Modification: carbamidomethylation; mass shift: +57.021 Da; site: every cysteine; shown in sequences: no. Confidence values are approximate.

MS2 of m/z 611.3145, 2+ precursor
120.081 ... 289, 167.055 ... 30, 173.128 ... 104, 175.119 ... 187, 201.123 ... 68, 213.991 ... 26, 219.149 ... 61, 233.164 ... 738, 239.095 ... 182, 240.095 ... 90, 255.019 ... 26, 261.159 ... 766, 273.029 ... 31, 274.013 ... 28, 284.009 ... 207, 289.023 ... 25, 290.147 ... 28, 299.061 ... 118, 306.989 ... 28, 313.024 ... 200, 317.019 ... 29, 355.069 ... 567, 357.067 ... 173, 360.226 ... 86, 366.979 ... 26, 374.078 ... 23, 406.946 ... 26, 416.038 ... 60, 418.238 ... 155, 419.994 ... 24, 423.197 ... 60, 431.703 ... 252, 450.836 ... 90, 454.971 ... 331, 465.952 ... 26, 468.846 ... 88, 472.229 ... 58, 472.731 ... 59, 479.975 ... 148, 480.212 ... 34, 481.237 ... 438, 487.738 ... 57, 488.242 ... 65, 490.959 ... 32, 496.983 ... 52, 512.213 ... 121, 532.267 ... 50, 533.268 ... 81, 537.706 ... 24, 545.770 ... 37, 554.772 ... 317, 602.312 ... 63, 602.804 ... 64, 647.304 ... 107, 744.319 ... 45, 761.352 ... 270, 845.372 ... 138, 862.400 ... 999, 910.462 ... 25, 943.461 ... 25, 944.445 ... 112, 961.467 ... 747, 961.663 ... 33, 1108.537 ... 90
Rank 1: LFVTNNDKDR (near certain, 99%)
Modified residues: none; Molecular formula: C52H84N16O18; Theoretical neutral mass: 1220.6149 Da; Intensity explained: 66%; Cleavages seen: 9 of 9; Protein: DNA-dependent metalloprotease SPRTN (SPRTN, Q9H040); Residues: 118-127; Taxon: Homo sapiens; Precursor neutral mass: 1220.614 Da
Marked peaks:
120.081 ... 289 imm. F, 167.055 ... 30 unknown, 173.128 ... 104 VT-CO internal, 175.119 ... 187 y1, 201.123 ... 68 VT internal, 213.991 ... 26 unknown, 219.149 ... 61 unknown, 233.164 ... 738 a2, 239.095 ... 182 unknown, 240.095 ... 90 unknown, 255.019 ... 26 unknown, 261.159 ... 766 b2, 273.029 ... 31 unknown, 274.013 ... 28 unknown, 284.009 ... 207 unknown, 289.023 ... 25 unknown, 290.147 ... 28 y2, 299.061 ... 118 unknown, 306.989 ... 28 unknown, 313.024 ... 200 unknown, 317.019 ... 29 unknown, 355.069 ... 567 unknown, 357.067 ... 173 unknown, 360.226 ... 86 b3, 366.979 ... 26 unknown, 374.078 ... 23 unknown, 406.946 ... 26 unknown, 416.038 ... 60 unknown, 418.238 ... 155 y3, 419.994 ... 24 unknown, 423.197 ... 60 unknown, 431.703 ... 252 y7++, 450.836 ... 90 unknown, 454.971 ... 331 unknown, 465.952 ... 26 unknown, 468.846 ... 88 unknown, 472.229 ... 58 y8-H2O++, 472.731 ... 59 y8-H2O++ M+1, 479.975 ... 148 unknown, 480.212 ... 34 unknown, 481.237 ... 438 y8++, 487.738 ... 57 unknown, 488.242 ... 65 unknown, 490.959 ... 32 unknown, 496.983 ... 52 unknown, 512.213 ... 121 unknown, 532.267 ... 50 unknown, 533.268 ... 81 y4, 537.706 ... 24 unknown, 545.770 ... 37 y9-H2O++, 554.772 ... 317 y9++, 602.312 ... 63 precursor-H2O++, 602.804 ... 64 precursor-NH3++, 647.304 ... 107 y5, 744.319 ... 45 y6-NH3, 761.352 ... 270 y6, 845.372 ... 138 y7-NH3, 862.400 ... 999 y7, 910.462 ... 25 unknown, 943.461 ... 25 y8-H2O, 944.445 ... 112 y8-NH3, 961.467 ... 747 y8, 961.663 ... 33 unknown, 1108.537 ... 90 y9

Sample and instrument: This one is from Homo sapiens. Fragmentation method: HCD.